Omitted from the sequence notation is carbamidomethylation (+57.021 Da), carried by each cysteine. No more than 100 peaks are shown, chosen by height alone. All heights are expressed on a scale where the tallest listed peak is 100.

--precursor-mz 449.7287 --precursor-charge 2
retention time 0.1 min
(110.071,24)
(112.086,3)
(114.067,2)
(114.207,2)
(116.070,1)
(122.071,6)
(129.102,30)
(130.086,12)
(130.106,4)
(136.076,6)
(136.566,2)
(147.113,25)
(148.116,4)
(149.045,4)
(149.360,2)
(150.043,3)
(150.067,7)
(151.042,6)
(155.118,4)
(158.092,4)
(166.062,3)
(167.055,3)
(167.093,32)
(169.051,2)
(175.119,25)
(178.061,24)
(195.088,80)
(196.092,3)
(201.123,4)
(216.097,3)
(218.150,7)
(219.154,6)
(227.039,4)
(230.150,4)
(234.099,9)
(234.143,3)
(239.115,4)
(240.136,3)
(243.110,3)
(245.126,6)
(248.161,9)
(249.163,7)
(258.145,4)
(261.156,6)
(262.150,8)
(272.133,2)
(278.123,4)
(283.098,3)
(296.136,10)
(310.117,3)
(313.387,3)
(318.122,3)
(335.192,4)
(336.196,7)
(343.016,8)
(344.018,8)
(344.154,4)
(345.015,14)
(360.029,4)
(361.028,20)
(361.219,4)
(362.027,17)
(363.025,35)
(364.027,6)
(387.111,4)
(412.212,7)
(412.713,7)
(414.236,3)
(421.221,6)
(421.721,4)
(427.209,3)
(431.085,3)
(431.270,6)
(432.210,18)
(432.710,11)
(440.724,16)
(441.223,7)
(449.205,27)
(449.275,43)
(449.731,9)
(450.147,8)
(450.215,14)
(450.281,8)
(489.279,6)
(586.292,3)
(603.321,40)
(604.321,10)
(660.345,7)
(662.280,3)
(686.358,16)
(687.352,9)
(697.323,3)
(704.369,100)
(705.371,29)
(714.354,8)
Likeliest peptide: GHTNQVSR, probability 99%
Theoretical neutral mass: 897.4417 Da
Precursor error: +1.3 ppm
Cleavages seen: 7 of 7
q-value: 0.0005
Protein match: WD repeat-containing protein 1 (WDR1, O75083)
Species: Homo sapiens
Measured neutral mass: 897.443 Da
Annotation: y6 at 704.37; b2 at 195.09; y5 at 603.32; a2 at 167.09; y6 isotope at 705.37; y1 at 175.12; imm. H at 110.07; parent-H2O^2+ at 440.72; y6-H2O at 686.36; b3 at 296.14; y5 isotope at 604.32; parent^2+ at 449.73; y2 at 262.15; y7-H2O^2+ at 412.21; parent-H2O^2+ isotope at 441.22; y7-H2O^2+ isotope at 412.71; y4 at 489.28; y7^2+ at 421.22; y2-NH3 at 245.13; y3 at 361.22; internal TNQ at 344.15; y1-NH3 at 158.09; y7^2+ isotope at 421.72; internal HT at 239.12; b3-H2O at 278.12; y5-NH3 at 586.29; b2 isotope at 196.09; internal TN at 216.10; imm. R-NH3 at 112.09; internal NQ at 243.11

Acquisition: The biological material was derived from Homo sapiens. Sample conditions: strain: HEK293T; material: cells; genotype: overexpression of Flag-tagged Amuc_2172; treatment: bait: Flag-Amuc_2172; extract: anti-Flag immunoprecipitation. Enzyme: trypsin. The instrument in this experiment was Orbitrap Fusion Lumos; ions were fragmented by HCD.